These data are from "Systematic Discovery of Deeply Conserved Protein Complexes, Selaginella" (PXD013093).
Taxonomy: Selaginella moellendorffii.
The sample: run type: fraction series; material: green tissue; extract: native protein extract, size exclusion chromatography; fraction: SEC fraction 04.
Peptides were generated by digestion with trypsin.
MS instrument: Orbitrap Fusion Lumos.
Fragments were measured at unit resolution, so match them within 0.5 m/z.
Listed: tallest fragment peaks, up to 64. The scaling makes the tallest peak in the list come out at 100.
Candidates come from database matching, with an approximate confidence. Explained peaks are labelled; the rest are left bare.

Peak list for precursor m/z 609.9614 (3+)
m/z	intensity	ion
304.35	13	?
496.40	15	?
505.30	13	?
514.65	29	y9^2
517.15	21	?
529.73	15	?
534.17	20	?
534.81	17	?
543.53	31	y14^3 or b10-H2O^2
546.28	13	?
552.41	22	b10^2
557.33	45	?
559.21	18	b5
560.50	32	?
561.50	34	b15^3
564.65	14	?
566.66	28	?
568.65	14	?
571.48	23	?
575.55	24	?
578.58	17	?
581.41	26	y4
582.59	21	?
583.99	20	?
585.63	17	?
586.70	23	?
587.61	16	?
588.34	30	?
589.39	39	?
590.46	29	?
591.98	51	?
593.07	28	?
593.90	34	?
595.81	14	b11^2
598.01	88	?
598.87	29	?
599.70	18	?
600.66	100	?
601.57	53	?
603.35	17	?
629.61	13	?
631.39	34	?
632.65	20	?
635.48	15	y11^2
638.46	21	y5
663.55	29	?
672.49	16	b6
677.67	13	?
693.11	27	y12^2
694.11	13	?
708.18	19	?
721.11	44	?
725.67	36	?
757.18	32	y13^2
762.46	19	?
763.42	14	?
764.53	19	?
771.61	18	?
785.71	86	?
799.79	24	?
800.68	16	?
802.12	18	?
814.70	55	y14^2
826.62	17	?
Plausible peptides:
#1 SLDKDIQSDTSGDYRK | near certain
Calculated monoisotopic mass: 1826.8646 Da; Error: -1.2 ppm; Intensity explained: 20%; Bonds covered: 10 of 15